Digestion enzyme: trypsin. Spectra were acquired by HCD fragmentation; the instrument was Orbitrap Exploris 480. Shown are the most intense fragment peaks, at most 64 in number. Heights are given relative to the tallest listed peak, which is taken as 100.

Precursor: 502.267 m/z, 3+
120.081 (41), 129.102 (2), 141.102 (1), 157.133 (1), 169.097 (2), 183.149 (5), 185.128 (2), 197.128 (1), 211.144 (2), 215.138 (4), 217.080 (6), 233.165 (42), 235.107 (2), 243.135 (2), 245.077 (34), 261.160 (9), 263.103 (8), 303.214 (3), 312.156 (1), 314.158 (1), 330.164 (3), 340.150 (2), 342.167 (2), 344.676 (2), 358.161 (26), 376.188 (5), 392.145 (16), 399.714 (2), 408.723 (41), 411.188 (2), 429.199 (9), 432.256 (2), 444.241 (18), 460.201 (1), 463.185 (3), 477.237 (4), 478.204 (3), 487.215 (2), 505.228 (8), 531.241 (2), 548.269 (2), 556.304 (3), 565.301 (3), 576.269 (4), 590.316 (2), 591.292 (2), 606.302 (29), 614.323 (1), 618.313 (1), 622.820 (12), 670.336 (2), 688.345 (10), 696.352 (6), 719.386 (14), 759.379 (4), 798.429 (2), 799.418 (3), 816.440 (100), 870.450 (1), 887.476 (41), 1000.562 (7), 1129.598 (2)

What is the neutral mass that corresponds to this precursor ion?
Subtract 1.00728 from the m/z and multiply the result by 3: 1503.779 Da.

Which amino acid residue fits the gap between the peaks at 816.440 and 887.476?
Spacing 71.036 -> alanine (A), residue mass 71.037.

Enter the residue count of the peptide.
Peptide length = 13 residues.

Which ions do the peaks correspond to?
816.440 = y7 | 233.165 = a2 | 120.081 = F immonium | 887.476 = y8 | 408.723 = y7²⁺ | 245.077 = internal DE | 606.302 = y5 | 358.161 = internal DEI | 444.241 = y8²⁺ | 392.145 = internal FDE | 719.386 = y6 | 622.820 = y11²⁺ | 261.160 = b2 | 429.199 = internal DEIA | 263.103 = internal FD | 505.228 = b4 | 1000.562 = y9 | 217.080 = internal DE-CO | 696.352 = y12²⁺ | 183.149 = internal PL-CO | 376.188 = b3 | 477.237 = a4 | 215.138 = internal EI-CO | 565.301 = y10²⁺ | 556.304 = y10-H2O²⁺ | 303.214 = y2 | 799.418 = y7-NH3 | 243.135 = internal EI | 129.102 = y1-H2O | 340.150 = internal DEI-H2O | 235.107 = internal FD-CO | 211.144 = internal PL | 185.128 = internal IA | 1129.598 = y10 | 399.714 = y7-H2O²⁺ | 670.336 = internal PLCAER | 487.215 = b4-H2O | 432.256 = y3 | 590.316 = a5 | 798.429 = y7-H2O | 169.097 = internal AP | 618.313 = b5 | 870.450 = y8-NH3 | 141.102 = internal AP-CO | 157.133 = internal IA-CO | 460.201 = internal CAER

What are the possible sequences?
LFDEIAPLCAERK
Estimated confidence: 99%

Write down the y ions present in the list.
y2, y3, y5, y6, y7, y8, y9, y10, y11 and y12.

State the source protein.
Large ribosomal subunit protein bL17 (rplQ, B2UL54), residues 79 to 91.